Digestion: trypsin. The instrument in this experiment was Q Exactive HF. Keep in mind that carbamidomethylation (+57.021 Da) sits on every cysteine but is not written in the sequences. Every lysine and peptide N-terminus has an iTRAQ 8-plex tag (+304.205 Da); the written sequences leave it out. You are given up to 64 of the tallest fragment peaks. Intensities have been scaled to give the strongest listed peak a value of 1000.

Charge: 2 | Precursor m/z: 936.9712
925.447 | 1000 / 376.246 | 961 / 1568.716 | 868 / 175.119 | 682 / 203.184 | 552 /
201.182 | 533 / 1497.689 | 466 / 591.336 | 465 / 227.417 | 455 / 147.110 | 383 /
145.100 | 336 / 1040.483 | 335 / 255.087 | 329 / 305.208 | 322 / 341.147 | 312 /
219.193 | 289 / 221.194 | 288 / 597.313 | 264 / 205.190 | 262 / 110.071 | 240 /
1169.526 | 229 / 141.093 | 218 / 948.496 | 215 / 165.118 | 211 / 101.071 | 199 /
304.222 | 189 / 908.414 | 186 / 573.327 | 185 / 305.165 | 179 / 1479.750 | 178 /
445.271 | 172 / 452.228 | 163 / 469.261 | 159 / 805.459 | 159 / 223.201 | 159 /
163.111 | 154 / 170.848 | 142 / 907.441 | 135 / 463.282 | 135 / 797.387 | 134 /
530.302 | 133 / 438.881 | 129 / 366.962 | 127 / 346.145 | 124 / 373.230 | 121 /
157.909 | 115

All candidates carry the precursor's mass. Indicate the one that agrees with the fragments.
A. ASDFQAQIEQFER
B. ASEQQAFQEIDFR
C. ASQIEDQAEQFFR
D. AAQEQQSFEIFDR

Answer C: ASQIEDQAEQFFR.

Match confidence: 99%
Peak annotations:
* 101.07 = imm. Q
* 175.12 = y1
* 305.17 = y2-NH3
* 376.25 = b1
* 445.27 = b2-H2O
* 452.23 = y3-NH3
* 463.28 = b2
* 469.26 = y3
* 573.33 = b3-H2O
* 591.34 = b3
* 597.31 = y4
* 797.39 = y6
* 907.44 = y7-H2O
* 908.41 = y7-NH3
* 925.45 = y7
* 948.50 = b6
* 1040.48 = y8
* 1169.53 = y9
* 1497.69 = y12